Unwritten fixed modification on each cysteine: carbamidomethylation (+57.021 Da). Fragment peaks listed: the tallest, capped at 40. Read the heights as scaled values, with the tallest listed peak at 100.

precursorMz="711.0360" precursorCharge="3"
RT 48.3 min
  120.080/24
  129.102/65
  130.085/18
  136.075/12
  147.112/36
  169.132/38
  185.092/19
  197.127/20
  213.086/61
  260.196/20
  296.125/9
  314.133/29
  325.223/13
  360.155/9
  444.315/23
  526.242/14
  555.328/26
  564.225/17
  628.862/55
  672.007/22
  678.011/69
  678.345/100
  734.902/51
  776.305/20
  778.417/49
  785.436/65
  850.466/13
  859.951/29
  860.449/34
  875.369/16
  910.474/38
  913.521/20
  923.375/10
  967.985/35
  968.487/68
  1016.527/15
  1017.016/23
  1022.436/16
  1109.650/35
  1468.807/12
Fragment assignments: 147.112 is y1, 260.196 is y2, 444.315 is y4, 785.436 is y7, 913.521 is y8, 1109.650 is y10, 555.328 is y10 2+, 628.862 is y11 2+, 1468.807 is y13, 734.902 is y13 2+, 778.417 is y14 2+, 859.951 is y15 2+, 910.474 is y16 2+, 967.985 is y17 2+, 678.011 is y18 3+, 197.127 is b2, 875.369 is b8, 1022.436 is b9, 129.102 is y1-H2O, 130.085 is y1-NH3, 169.132 is a2, 185.092 is SP internal, 213.086 is PD internal, 296.125 is PDT-H2O internal, 314.133 is PDT internal, 325.223 is PVK internal, 360.155 is PDF internal, 564.225 is PDTYS internal, 120.080 is F immonium, 136.075 is Y immonium, 678.345 is y18 3+ 13C, 860.449 is y15 2+ 13C, 968.487 is y17 2+ 13C
Likeliest peptide: VPDTYSPDFPVKPEDLAIK (0.99)
Chemical formula: C99H151N21O31
Calculated mass: 2130.0885 Da
Error: -1.1 ppm
Intensity explained: 91%
Protein: Cullin-associated NEDD8-dissociated protein 1 (cand-1, G5ED41)
Organism: Caenorhabditis elegans
Order taken from the database: P7-D8, P10-V11, P13-D15, L16-A17

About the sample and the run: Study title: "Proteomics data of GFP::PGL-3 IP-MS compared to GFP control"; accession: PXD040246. In terms of species, the sample is from Caenorhabditis elegans. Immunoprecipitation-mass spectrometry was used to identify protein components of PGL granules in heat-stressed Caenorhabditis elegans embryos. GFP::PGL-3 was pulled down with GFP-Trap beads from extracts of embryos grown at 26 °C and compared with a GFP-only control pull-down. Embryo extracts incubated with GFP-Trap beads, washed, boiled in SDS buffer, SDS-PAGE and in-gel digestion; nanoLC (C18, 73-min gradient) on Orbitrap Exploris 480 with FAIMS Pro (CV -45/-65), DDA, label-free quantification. Recorded for this sample: material: embryos; treatment: heat stress (26 °C); extract: GFP-Trap immunoprecipitation. The proteins underwent trypsin digestion. Recorded with HCD fragmentation (instrument: Orbitrap Exploris 480).